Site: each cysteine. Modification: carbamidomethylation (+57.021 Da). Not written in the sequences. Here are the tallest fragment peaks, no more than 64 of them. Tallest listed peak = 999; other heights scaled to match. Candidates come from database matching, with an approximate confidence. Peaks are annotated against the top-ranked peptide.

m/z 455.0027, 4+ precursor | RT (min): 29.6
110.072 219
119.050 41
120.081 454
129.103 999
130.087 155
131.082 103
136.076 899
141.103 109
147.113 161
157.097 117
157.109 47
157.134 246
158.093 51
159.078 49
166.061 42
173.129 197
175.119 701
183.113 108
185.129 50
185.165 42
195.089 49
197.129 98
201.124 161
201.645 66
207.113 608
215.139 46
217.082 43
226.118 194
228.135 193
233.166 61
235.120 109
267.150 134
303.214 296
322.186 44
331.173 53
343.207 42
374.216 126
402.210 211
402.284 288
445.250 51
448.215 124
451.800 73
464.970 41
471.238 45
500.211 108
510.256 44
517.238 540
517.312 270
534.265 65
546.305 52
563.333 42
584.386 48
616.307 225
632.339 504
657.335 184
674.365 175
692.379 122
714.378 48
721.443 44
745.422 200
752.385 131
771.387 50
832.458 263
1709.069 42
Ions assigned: y1 +R at 175.119 | y2 +K at 303.214 | y3 +V at 402.284 | y3²⁺ at 201.645 | y4 +D at 517.312 | y5 +D at 632.339 | y6 +L at 745.422 | y7 +S at 832.458 | b3 +RSS at 331.173 | b4 +A at 402.210 | b5 +D at 517.238 | y1-H2O at 157.109 | y1-NH3 at 158.093 | b5-NH3 at 500.211 | a4 at 374.216 | internal-GVA at 228.135
Proposed sequence: RSSADKGVALSLDDVKR
ID confidence: firm
PTMs: none | Precursor error: +0.8 ppm | Matched intensity: 35% | Backbone bonds with an ion: 10 of 16 | Precursor neutral mass: 1815.982 Da

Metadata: The sample originates from Homo sapiens. Digestion: trypsin. Fragmented using HCD.